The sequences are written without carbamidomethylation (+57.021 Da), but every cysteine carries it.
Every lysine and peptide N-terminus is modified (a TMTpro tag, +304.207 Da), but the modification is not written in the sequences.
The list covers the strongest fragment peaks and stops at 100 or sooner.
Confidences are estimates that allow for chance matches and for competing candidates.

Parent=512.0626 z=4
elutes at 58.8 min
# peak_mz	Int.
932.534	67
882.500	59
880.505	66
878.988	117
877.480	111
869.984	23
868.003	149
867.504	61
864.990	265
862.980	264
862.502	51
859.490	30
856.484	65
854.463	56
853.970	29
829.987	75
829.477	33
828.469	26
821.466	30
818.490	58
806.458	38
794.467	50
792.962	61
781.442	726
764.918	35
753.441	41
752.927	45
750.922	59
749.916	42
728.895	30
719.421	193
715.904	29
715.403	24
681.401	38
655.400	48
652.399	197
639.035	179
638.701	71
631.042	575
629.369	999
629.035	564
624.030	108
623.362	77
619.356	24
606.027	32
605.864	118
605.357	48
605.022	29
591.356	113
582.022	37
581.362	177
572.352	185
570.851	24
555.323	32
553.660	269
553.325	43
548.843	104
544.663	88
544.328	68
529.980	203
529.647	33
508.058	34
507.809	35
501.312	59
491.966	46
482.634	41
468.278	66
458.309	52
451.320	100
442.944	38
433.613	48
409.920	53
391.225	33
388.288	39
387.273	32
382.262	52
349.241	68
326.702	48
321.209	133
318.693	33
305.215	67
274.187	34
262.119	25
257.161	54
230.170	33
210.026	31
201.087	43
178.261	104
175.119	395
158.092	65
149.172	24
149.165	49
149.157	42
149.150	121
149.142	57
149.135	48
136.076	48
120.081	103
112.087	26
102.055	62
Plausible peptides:
1) RGYKNVFNALVR | 0.99
Modifications: only the fixed ones
Monoisotopic mass: 2044.2191 Da
Precursor mass error: +1.1 ppm
Share of listed intensity explained: 28%
Bond coverage: 10 of 11
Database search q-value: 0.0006
Protein: Mitochondrial 2-oxoglutarate/malate carrier protein (Slc25a11, Q9CR62)
Protein positions: 159-170
Protein's organism: Mus musculus
Neutral mass: 2044.221 Da
Fragment ions:
175.119: y1
274.187: y2
387.273: y3
458.309: y4
572.352: y5
719.421: y6
818.490: y7
932.534: y8
792.962: y11++
681.401: b3
409.920: b5+++
442.944: b6+++
491.966: b7+++
794.467: b8++
529.980: b8+++
829.987: b9++
553.660: b9+++
591.356: b10+++
158.092: y1-NH3
257.161: y2-NH3
555.323: y5-NH3
501.312: b2-NH3
548.843: b4-NH3++
605.864: b5-NH3++
655.400: b6-NH3++
821.466: b9-NH3++
507.809: p-NH3++++
112.087: immonium R-NH3
120.081: immonium F
136.076: immonium Y
305.215: cleaved tag
508.058: p-NH3++++ iso1

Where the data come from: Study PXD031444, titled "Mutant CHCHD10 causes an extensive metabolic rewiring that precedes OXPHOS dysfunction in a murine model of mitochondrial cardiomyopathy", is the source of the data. The specimen is from Mus musculus. The sample: material: heart. The digest was prepared with trypsin. Acquisition: HCD on Orbitrap Fusion Lumos.